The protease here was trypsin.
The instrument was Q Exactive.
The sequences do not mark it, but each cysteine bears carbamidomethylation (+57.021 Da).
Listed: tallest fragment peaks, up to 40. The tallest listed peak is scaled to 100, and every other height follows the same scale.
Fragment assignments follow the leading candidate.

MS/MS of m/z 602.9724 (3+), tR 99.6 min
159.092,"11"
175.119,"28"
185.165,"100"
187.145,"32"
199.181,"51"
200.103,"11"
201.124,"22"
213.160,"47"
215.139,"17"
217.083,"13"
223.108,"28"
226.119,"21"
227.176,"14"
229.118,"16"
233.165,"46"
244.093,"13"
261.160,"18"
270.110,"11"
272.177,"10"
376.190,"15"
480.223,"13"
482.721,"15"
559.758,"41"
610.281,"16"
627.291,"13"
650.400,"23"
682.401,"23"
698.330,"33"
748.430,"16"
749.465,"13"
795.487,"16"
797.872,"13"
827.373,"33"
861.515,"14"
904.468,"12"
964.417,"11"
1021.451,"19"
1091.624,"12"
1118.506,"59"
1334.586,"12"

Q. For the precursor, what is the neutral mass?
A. 1805.895 Da, where the mass equals 3 times (m/z − 1.00728).

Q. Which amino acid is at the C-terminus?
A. Residue: arginine (R).

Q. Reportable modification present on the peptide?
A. No, nothing to report.

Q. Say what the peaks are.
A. [(175.119, "y1"), (480.223, "y4"), (627.291, "y5"), (698.330, "y6"), (827.373, "y7"), (482.721, "y8^2"), (1021.451, "y9"), (1118.506, "y10"), (559.758, "y10^2"), (610.281, "y11^2"), (1334.586, "y12"), (797.872, "y14^2"), (213.160, "b2"), (185.165, "a2"), (201.124, "int(LD-CO)"), (217.083, "int(DT)"), (229.118, "int(LD)"), (233.165, "int(FL-CO)"), (261.160, "int(FL)"), (376.190, "int(FLD)")]

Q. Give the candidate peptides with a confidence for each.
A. LVFLDTPGHEAFSSMR
Chance of being right: 99%
Not ruled out: none

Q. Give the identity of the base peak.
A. The peak at m/z 185.165 comes from a2, that is, the first 2 residues (LV), charge 1+, minus CO.

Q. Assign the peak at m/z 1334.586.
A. It is y12 at m/z 1334.586: the last 12 residues (DTPGHEAFSSMR), charge 1+.

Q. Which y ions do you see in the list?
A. y1, y4, y5, y6, y7, y8, y9, y10, y11, y12 and y14.

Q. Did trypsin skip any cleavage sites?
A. There are none.